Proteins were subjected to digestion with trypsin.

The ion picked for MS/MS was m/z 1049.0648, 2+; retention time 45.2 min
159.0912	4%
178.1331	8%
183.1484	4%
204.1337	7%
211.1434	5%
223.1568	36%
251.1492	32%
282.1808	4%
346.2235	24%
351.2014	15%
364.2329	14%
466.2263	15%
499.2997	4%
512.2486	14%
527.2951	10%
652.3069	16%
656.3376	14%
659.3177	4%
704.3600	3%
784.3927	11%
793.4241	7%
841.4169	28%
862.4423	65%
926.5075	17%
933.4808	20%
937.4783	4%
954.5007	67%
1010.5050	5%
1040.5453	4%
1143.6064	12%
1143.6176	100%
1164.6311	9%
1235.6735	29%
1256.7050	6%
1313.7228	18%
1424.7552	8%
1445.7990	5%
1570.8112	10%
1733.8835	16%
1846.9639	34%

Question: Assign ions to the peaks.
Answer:
* 159.0912 = immonium W
* 183.1484 = int IP-CO
* 204.1337 = y2
* 211.1434 = int IP
* 223.1568 = a2
* 251.1492 = b2
* 282.1808 = int PLA
* 346.2235 = b3-H2O
* 351.2014 = y3
* 364.2329 = b3
* 466.2263 = y4
* 499.2997 = a4
* 512.2486 = int PLWD
* 527.2951 = b4
* 652.3069 = y5
* 656.3376 = b5
* 659.3177 = int PLWDF
* 784.3927 = b6
* 841.4169 = b7
* 862.4423 = y7
* 926.5075 = a8
* 933.4808 = y8
* 937.4783 = b8-NH3
* 954.5007 = b8
* 1040.5453 = parent-NH3++
* 1143.6176 = y10
* 1164.6311 = b10
* 1235.6735 = b11
* 1256.7050 = y11
* 1313.7228 = y12
* 1424.7552 = y13-NH3
* 1445.7990 = b13
* 1570.8112 = y14
* 1733.8835 = y15
* 1846.9639 = y16

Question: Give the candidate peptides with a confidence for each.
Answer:
- HILYEQGIPLAPLWDFGK (prob. 0.99)